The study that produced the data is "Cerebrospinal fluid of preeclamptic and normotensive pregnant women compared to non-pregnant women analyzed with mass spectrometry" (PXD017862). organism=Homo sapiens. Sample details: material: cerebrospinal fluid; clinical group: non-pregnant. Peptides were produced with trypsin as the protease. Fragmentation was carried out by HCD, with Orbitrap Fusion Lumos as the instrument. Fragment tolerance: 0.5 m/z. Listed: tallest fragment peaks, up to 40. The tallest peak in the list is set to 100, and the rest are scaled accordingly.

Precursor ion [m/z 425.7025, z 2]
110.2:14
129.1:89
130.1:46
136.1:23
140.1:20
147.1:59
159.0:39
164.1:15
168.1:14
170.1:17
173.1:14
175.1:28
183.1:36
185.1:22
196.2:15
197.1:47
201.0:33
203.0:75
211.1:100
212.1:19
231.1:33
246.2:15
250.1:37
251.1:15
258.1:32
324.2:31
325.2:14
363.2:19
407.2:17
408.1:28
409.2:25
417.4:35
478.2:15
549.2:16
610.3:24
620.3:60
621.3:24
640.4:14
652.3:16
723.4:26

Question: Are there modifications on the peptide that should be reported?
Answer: No modifications to list.

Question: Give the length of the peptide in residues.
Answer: Length: 8 residues.

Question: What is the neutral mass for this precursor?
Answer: Result 849.390 Da; calc: (m/z − 1.00728) × 2.

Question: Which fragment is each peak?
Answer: y(1)-H2O at 129.1 | y(1) at 147.1 | a(2) at 203.0 | b(2) at 231.1 | y(2) at 250.1 | y(3) at 363.2 | y(4) at 478.2 | y(5) at 549.2 | y(6) at 620.3 | y(6) 13C at 621.3

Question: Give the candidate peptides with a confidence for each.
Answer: TEAADLCK (99%)

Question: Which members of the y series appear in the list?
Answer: y1, y2, y3, y4, y5 and y6.

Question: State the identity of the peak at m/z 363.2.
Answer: Ion y(3) is the peak at m/z 363.2: the last 3 residues (LCK), charge 1+.

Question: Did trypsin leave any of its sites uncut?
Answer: It has none.

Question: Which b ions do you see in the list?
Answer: b2.